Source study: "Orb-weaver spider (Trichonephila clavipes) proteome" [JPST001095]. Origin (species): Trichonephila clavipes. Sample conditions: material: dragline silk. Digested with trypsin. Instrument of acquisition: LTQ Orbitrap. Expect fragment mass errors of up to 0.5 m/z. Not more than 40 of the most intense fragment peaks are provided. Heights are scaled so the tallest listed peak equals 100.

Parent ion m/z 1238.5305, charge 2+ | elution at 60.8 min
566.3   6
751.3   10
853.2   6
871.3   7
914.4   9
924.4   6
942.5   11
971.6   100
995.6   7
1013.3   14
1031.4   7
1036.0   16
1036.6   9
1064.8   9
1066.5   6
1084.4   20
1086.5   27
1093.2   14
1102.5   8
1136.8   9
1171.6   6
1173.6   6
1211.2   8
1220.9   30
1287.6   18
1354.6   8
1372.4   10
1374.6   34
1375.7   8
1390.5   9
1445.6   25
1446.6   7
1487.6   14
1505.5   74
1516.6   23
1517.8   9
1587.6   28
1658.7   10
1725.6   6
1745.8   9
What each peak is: 566.3 = y(6) | 751.3 = y(8) | 914.4 = y(9) | 971.6 = y(10) | 1086.5 = y(11) | 1173.6 = y(12) | 1287.6 = y(14) | 1374.6 = y(15) | 1445.6 = y(16) | 1516.6 = y(17) | 1587.6 = y(18) | 1658.7 = y(19) | 1745.8 = y(20) | 1036.0 = y(24) 2+ | 1064.8 = y(25) 2+ | 1093.2 = y(26) 2+ | 1136.8 = y(27) 2+ | 1031.4 = b(13) | 1102.5 = b(14) | 1390.5 = b(18) | 1505.5 = b(19) | 1725.6 = b(21) | 871.3 = b(11)-H2O | 942.5 = b(12)-H2O | 1013.3 = b(13)-H2O | 1084.4 = b(14)-H2O | 1171.6 = b(15)-H2O | 1487.6 = b(19)-H2O | 1375.7 = y(15) isotope | 1446.6 = y(16) isotope | 1517.8 = y(17) isotope
Peptide call: FGSGGPGGNSAAAASGGSN[Deamidated]GYGQGGYGGR (almost certain, 99%)
Mods: deamidation on N19 | Matched intensity: 86% | Backbone bonds with an ion: 17 of 28 | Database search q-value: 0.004 | Source protein: Major ampullate spidroin 1B variant 1 (MaSp1B1, A0A8X6WIH2) | Position in protein: 935-963 | Precursor neutral mass: 2475.046 Da